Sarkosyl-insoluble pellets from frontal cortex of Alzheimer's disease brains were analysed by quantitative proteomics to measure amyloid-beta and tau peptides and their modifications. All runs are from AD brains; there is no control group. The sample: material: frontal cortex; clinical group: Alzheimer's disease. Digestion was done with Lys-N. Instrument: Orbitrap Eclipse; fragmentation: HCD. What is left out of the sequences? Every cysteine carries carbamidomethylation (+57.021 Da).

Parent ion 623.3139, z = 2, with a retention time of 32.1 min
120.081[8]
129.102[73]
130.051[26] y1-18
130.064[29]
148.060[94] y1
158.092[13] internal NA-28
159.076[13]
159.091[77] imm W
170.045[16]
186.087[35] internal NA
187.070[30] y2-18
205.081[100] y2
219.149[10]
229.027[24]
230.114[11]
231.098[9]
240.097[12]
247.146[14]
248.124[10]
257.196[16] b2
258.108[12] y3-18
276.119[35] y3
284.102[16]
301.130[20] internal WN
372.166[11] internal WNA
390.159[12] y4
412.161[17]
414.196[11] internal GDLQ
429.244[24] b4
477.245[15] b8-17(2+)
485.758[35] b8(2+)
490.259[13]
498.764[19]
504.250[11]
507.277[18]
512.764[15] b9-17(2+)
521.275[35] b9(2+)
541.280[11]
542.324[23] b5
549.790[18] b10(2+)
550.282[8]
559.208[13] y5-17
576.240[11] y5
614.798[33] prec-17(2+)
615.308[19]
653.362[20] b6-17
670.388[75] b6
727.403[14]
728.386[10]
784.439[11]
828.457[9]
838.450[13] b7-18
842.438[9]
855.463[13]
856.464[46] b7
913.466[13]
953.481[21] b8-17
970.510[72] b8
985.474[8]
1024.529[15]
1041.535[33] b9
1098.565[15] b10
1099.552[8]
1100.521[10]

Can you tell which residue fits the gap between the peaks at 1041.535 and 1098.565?
The residue mass of glycine (G) is 57.021, which matches the gap of 57.030.

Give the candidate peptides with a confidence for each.
KKGDLQWNAGE (99%)

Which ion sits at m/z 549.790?
m/z 549.790 is identified as b10(2+), representing the first 10 residues (KKGDLQWNAG), charge 2+.

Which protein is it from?
Clathrin coat assembly protein AP180 (SNAP91, O60641), residues 776 to 786.